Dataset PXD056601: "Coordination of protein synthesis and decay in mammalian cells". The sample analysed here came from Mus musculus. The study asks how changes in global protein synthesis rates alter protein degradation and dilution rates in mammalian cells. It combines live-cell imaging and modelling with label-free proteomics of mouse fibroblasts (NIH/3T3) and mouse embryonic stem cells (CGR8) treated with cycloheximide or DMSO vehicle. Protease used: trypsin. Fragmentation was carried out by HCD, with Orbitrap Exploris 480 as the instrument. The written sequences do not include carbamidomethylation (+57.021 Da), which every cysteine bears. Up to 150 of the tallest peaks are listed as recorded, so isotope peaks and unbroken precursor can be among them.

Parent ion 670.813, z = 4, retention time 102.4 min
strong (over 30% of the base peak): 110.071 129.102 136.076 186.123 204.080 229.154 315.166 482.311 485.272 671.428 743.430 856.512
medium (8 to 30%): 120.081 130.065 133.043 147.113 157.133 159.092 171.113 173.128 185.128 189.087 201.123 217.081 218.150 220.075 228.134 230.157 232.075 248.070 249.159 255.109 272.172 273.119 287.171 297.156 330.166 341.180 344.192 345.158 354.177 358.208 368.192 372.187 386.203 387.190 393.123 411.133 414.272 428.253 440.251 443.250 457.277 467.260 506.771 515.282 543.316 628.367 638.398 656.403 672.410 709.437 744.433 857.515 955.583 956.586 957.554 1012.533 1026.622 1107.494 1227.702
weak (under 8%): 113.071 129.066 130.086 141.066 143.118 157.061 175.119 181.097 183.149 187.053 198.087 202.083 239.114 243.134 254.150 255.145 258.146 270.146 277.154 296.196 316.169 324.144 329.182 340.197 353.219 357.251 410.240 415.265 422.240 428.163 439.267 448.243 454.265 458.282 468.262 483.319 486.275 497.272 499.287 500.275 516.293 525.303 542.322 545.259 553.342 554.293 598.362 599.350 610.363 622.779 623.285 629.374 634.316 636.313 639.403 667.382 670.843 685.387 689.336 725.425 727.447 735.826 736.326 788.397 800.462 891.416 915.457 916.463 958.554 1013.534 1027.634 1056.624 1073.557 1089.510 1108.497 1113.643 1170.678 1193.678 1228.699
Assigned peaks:
imm(H) 110.071
y1-H2O+ 129.102
y1-NH3+ 130.086
a1+ 133.043
y1+ 147.113
imm(W) 159.092
y2-NH3+ 201.123
a2+ 204.080
y2+ 218.150
b2+ 232.075
y3-H2O+ 329.182
y3-NH3+ 330.166
b3+ 345.158
y4+ 448.243
y10++ 622.779
y10++ iso1 623.285
y5+ 634.316
y12++ 735.826
y12++ iso1 736.326
y7+ 891.416
y9+ 1107.494
y9+ iso1 1108.497
Peptide: CALALWHTWAPEHSEQEWTEAK
P(correct): 90%
Mods: only the fixed ones | Formula: C121H170N32O36S | Monoisotopic mass: 2679.2176 Da | Backbone bonds with an ion: 10 of 21 | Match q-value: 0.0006 | Protein match: Prolyl 3-hydroxylase 3 (P3h3, Q8CG70) | Location: 663-684 | Organism: Mus musculus | Observed mass: 2679.223 Da
Apparently also in the isolation window: LGGSAVISLEGKPL (2+), giving b2+ 171.113, b3+ 228.134, y2+ 229.154, b4+ 315.166, y3+ 357.251, b5+ 386.203, y4+ 414.272, b6+ 485.272, y5+ 543.316, b8+ 685.387, y7+ 743.430, y8+ 856.512, y9+ 955.583, y10+ 1026.622, y11+ 1113.643, y12+ 1170.678